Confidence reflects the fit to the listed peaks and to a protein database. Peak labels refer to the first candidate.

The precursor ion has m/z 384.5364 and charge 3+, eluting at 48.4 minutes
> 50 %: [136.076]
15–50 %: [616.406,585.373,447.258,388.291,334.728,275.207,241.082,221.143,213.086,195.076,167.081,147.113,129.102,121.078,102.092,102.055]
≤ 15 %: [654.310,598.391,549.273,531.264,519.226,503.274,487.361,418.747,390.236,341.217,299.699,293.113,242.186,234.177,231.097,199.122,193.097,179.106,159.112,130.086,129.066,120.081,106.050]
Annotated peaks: 147.113 = y(1); 275.207 = y(2); 388.291 = y(3); 487.361 = y(4); 616.406 = y(5); 390.236 = y(6)^2; 418.747 = y(7)^2; 447.258 = y(8)^2; 129.102 = y(1)-18; 130.086 = y(1)-17; 598.391 = y(5)-18; 299.699 = y(5)-18^2; 241.082 = b(2)-18; 102.055 = a(1); 231.097 = a(2); 242.186 = internal-IK; 293.113 = internal-YE; 136.076 = imm Y
Peptide call: EEGGYEVIKK
Match confidence: near certain, 99%
Chemical formula: C51H82N12O18
Mass error: +0.3 ppm
Cleavages seen: 8 of 9
Order not fixed by the main ion series: none

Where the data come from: The sample is from Physcomitrium patens. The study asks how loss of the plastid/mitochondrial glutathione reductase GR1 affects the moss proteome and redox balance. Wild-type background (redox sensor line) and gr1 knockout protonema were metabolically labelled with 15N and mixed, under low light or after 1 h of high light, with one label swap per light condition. 15N metabolic labelling of protonema, mill homogenisation, SDS extraction, FASP tryptic digestion; nanoLC C18 50 cm gradient on Q Exactive Plus, positive mode, top-12 HCD data-dependent acquisition. Recorded for this sample: material: protonema; treatment: high light; time: 1 h; mixed genotypes: wild type background (plastid roGFP2 sensor line) and gr1 knockout. Digestion was done with trypsin. Fragmentation: HCD.